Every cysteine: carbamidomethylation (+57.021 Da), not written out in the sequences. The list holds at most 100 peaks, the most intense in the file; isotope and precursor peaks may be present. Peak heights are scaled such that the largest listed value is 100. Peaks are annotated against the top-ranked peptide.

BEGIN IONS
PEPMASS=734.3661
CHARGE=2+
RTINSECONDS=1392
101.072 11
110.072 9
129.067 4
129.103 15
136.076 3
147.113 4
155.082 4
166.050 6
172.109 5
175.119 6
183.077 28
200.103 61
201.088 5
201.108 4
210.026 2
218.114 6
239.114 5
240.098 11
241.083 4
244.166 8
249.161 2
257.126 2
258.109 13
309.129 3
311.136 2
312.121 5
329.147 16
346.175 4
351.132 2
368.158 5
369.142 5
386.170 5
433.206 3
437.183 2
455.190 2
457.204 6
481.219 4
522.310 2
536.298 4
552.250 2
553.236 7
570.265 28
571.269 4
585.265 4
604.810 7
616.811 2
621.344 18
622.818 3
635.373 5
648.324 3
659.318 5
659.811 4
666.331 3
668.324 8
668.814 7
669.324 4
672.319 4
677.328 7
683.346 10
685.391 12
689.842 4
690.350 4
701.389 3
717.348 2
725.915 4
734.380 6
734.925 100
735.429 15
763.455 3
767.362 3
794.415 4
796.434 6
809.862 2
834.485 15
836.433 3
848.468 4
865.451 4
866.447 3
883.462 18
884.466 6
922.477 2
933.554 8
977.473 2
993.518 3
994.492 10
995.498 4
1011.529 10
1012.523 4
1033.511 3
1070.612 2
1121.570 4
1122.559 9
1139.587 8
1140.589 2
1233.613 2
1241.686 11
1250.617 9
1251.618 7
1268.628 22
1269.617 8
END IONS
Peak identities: immonium Q (101.072); immonium H (110.072); a2 (172.109); b2-NH3 (183.077); b2 (200.103); y2-NH3 (201.088); b2 isotope (201.108); y2 (218.114); internal HT (239.114); internal QE-H2O (240.098); internal QQ (257.126); internal QE (258.109); b3-H2O (311.136); b3-NH3 (312.121); b3 (329.147); internal QEQ-H2O (368.158); internal QEQ (386.170); y4 (433.206); b4 (457.204); internal HTNQ (481.219); y5-H2O (552.250); y5-NH3 (553.236); y5 (570.265); y5 isotope (571.269); b5 (585.265); b11-H2O++ (616.811); y6 (683.346); b12++ (689.842); b12++ isotope (690.350); y7 (796.434); y8-H2O (865.451); y8-H2O isotope (866.447); y8 (883.462); y8 isotope (884.466); y9-H2O (993.518); y9-NH3 (994.492); y9-NH3 isotope (995.498); y9 (1011.529); y10-H2O (1121.570); y10-NH3 (1122.559); y10 (1139.587); y10 isotope (1140.589); b11 (1250.617); b11 isotope (1251.618); y11 (1268.628)
Proposed peptide: AQEQQSLIHTNQA (0.99)
PTMs: none; Formula: C60H98N20O23; Precursor error: +4.3 ppm; Share of listed intensity explained: 51%; Bonds covered: 10 of 12; Protein: Multimerin-1 (MMRN1, Q13201); Location: 284-296; Residues the ladder does not order: A1-Q2, T10-N11

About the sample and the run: Species: Homo sapiens. Sample details: strain: HUVEC; material: endothelial cell lysate immunoprecipitate; treatment: VEGF; time: 30 min; extract: control IP (mouse IgG); method: nanoLC-MS/MS Q Exactive, label-free DDA. The fragments were produced by HCD.